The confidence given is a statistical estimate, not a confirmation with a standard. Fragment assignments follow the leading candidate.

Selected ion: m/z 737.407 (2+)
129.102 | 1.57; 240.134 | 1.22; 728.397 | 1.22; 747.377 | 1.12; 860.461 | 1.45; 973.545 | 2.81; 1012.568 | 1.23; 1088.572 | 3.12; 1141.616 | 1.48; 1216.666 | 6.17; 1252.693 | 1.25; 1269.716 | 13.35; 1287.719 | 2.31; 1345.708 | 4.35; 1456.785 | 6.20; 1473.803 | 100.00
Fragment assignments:
747.377	y(5)+
860.461	y(6)+ +L
973.545	y(7)+ +L
1088.572	y(8)+ +D
1216.666	y(9)+ +K
1345.708	y(10)+ +E
1012.568	b(8)+
1141.616	b(9)+ +E
1269.716	b(10)+ +K
240.134	b(2)-H2O+
1252.693	b(10)-NH3+
728.397	precursor-H2O++
1473.803	precursor+
Sequence: KEKDLLEREKW (prob. 0.99)
Modified residues: none; Theoretical neutral mass: 1472.7987 Da; Matched intensity: 93%; Backbone bonds with an ion: 9 of 10; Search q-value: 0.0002; Protein's organism: Homo sapiens; Neutral mass: 1472.799 Da

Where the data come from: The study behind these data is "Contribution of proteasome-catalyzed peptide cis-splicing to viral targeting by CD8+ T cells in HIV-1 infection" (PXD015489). The biological source of the sample is Homo sapiens. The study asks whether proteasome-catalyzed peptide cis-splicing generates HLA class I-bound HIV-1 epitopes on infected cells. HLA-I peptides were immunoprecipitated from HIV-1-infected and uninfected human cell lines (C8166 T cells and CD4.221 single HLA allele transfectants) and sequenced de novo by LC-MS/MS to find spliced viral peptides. The peptides were analyzed without enzymatic digestion. Spectrometer: Orbitrap Fusion Lumos.